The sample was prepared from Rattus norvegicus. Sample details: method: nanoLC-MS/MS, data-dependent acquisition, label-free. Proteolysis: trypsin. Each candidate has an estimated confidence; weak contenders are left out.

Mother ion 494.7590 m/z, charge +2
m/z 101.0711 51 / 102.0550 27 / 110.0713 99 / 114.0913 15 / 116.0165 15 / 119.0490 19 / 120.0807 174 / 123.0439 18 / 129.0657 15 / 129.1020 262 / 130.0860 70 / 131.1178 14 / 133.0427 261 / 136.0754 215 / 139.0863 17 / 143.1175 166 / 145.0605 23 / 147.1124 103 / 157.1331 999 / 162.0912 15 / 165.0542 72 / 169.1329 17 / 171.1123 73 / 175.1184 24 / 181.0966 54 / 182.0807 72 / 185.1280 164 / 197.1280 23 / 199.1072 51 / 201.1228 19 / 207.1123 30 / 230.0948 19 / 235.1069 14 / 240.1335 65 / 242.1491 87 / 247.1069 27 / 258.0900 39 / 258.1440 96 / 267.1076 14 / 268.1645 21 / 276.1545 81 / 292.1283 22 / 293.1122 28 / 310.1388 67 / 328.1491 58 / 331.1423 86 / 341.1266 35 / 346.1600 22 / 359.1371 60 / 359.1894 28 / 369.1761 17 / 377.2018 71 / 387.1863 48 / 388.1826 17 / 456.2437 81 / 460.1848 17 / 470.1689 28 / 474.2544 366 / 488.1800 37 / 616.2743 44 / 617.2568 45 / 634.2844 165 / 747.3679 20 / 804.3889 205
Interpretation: AIGIC(cam)PTEK (0.99)
Modified residues: carbamidomethylation on C5
Calculated mass: 987.5059 Da
Share of listed intensity explained: 75%
Bonds covered: 7 of 8
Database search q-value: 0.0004
Order not fixed by the main ion series: A1-I2
Fragment assignments: 102.0550 [immonium E], 129.1020 [y1-H2O], 130.0860 [y1-NH3], 133.0427 [immonium C(cam)], 143.1175 [int(IG-CO)], 147.1124 [y1], 157.1331 [a2], 171.1123 [int(IG)], 181.0966 [int(PT-H2O)], 185.1280 [b2], 199.1072 [int(PT)], 230.0948 [int(C(cam)P-CO)], 242.1491 [b3], 258.0900 [int(C(cam)P)], 258.1440 [y2-H2O], 276.1545 [y2], 310.1388 [int(PTE-H2O)], 328.1491 [int(PTE)], 331.1423 [int(GIC(cam))], 341.1266 [int(C(cam)PT-H2O)], 359.1371 [int(C(cam)PT)], 359.1894 [y3-H2O], 377.2018 [y3], 456.2437 [y4-H2O], 474.2544 [y4], 488.1800 [int(C(cam)PTE)], 616.2743 [y5-H2O], 617.2568 [y5-NH3], 634.2844 [y5], 747.3679 [y6], 804.3889 [y7]